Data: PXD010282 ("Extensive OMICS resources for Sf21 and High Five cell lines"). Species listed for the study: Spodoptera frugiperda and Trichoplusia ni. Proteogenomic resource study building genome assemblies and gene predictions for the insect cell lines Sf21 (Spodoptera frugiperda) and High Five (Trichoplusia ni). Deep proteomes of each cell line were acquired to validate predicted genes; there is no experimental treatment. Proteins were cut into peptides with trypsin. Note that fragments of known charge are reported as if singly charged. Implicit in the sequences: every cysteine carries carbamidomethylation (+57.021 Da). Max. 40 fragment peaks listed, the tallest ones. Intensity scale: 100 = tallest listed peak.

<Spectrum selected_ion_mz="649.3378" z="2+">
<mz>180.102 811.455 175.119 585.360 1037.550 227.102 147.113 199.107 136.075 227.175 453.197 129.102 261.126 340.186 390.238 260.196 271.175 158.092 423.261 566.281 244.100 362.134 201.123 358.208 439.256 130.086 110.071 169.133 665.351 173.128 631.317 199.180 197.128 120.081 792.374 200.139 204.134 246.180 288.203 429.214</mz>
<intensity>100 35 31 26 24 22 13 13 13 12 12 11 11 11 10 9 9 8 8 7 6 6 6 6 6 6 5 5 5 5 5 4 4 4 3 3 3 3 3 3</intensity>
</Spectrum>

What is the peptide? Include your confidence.
IM[Oxidation]PEPEPEIVK, almost certain, 99%

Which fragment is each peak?
811.455 → y(7)
585.360 → y(5)
1037.550 → y(9)
147.113 → y(1)
453.197 → int. PEPE
129.102 → y(1)-H2O
261.126 → b(2)
340.186 → int. PEI
566.281 → int. PEPEI
439.256 → int. PEIV
130.086 → y(1)-NH3
665.351 → int. PEPEIV
197.128 → b(2)-CH4SO
246.180 → y(2)

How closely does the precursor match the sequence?
Calculated m/z 649.3390 implies an error of -1.9 ppm.

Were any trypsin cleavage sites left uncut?
No missed sites.